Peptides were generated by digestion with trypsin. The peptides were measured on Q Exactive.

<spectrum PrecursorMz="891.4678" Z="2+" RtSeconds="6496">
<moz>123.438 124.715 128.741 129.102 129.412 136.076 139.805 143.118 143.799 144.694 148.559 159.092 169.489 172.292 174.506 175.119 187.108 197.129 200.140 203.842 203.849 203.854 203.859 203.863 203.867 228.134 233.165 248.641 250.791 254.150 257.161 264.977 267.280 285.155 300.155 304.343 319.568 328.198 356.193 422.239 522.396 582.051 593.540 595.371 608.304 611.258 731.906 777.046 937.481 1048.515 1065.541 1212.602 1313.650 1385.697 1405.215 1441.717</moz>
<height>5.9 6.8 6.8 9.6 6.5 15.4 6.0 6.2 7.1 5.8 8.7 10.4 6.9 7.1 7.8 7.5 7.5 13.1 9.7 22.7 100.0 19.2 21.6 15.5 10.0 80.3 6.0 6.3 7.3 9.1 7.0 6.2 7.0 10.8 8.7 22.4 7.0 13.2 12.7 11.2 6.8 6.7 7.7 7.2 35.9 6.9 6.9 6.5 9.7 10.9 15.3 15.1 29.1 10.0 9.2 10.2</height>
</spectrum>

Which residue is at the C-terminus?
Lysine [K].

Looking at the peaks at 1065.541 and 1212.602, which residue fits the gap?
The residue mass of phenylalanine (F) is 147.068, which matches the gap of 147.061.

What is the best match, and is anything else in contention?
* GGLLGATFQCLLGEQFK, 99%

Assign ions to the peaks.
{"129.102": "y1-18", "200.140": "a3", "228.134": "b3", "300.155": "int(LGE)", "422.239": "y3", "608.304": "y5", "937.481": "y8", "1048.515": "y9-17", "1065.541": "y9", "1212.602": "y10", "1313.650": "y11", "1441.717": "y13"}

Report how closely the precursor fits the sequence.
Calculation gives m/z 891.4664, hence an error of +1.6 ppm.

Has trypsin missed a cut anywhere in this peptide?
Count: 0.

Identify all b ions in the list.
b3.

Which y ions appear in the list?
y3, y5, y8, y9, y10, y11 and y13.